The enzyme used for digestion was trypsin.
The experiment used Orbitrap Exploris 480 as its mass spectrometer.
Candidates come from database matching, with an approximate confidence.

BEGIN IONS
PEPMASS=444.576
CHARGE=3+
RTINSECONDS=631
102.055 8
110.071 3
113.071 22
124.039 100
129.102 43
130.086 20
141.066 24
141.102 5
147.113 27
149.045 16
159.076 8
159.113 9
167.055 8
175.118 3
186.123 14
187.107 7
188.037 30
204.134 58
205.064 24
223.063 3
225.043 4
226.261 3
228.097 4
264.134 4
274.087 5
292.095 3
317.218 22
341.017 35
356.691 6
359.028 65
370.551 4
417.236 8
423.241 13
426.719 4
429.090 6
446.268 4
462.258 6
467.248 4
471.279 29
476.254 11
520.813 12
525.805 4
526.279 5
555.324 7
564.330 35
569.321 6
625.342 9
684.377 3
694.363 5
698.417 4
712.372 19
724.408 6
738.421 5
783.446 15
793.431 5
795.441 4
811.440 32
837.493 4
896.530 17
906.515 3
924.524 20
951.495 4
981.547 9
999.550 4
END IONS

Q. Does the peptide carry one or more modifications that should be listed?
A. Yes, this peptide carries oxidation on M2.

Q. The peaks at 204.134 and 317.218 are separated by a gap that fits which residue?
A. The residue matching the gap of 113.084 is leucine or isoleucine (L/I), residue mass 113.084.

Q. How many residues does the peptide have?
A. Length: 13 residues.

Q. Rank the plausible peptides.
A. GM(+15.99)SVSRPNAVIGK, probability 0.99

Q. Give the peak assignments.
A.
| m/z | ion |
|---|---|
| 204.134 | y2 |
| 129.102 | y1-18 |
| 564.330 | y11^2 |
| 471.279 | y9^2 |
| 147.113 | y1 |
| 141.066 | b2-64 |
| 205.064 | b2 |
| 317.218 | y3 |
| 924.524 | y9-17 |
| 130.086 | y1-17 |
| 186.123 | y2-18 |
| 423.241 | parent-64^3 |
| 520.813 | y10^2 |
| 159.113 | y3^2 |
| 555.324 | y11-18^2 |
| 187.107 | y2-17 |
| 274.087 | b3-18 |
| 698.417 | y7 |
| 228.097 | b3-64 |
| 951.495 | b10-64 |
| 837.493 | y8-17 |
| 292.095 | b3 |

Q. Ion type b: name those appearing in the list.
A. b2 and b3.